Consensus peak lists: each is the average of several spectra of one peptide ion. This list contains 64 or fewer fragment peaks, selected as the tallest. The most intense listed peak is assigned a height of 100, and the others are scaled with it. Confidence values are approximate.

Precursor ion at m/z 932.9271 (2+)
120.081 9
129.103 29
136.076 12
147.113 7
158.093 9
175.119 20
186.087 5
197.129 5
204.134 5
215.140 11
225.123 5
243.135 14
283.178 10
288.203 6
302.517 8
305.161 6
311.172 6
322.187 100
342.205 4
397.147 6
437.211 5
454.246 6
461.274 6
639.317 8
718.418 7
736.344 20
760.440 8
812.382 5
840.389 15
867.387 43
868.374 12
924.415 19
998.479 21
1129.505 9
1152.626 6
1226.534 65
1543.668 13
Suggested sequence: NAGGGGPKPFDMPMADFR [0.99]
PTMs: none | Molecular formula: C81H121N23O24S2 | Theoretical neutral mass: 1863.8396 Da | Protein match: 7alpha-hydroxysteroid dehydrogenase (hdhA, P0AET8) | Protein positions: 95-112 | Protein's organism: Escherichia coli | Order taken from the database: N1-A2, G3-K8, P9-D11, P13-A15
Interpreted peaks:
322.187 → y2
867.387 → y7
998.479 → b11
175.119 → y1
924.415 → precursor-17^2
840.389 → y16^2
1543.668 → b16
283.178 → GPK internal
120.081 → imm. F
158.093 → a2
1129.505 → b12
639.317 → b8
397.147 → b6-17
305.161 → y2-17
186.087 → b2
437.211 → y3

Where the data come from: The sample is from Escherichia coli. MS/MS fragmentation: HCD.